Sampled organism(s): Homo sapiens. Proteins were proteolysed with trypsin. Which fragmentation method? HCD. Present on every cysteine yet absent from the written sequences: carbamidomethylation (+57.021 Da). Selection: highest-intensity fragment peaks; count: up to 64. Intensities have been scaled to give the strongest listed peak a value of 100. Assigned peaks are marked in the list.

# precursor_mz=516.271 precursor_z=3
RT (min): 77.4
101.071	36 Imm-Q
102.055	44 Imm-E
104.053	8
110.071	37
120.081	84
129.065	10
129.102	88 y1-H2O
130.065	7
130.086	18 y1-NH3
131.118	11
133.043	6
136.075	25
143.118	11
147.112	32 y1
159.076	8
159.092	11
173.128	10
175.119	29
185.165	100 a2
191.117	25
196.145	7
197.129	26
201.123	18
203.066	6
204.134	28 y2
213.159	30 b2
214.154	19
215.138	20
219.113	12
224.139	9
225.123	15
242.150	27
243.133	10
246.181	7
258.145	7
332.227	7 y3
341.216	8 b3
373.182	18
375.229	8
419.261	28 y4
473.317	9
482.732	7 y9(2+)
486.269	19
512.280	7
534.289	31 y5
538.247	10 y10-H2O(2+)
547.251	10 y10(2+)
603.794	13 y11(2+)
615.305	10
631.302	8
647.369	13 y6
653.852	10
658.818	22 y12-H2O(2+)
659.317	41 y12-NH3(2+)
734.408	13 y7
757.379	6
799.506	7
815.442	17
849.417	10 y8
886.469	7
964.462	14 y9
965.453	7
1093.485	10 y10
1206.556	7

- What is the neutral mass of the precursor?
  1545.791 Da. Working: subtract the proton mass 1.00728 from the m/z, then multiply by 3.

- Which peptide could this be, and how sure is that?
    VLQLEDDSLDSKGK, probability 0.99

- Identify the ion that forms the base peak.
  The annotation at m/z 185.165 is a2, which stands for the first 2 residues (VL), charge 1+, minus CO.

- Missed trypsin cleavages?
  1 missed: after K12.

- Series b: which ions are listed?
  b2 and b3.

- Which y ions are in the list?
  y1, y2, y3, y4, y5, y6, y7, y8, y9, y10 and y11.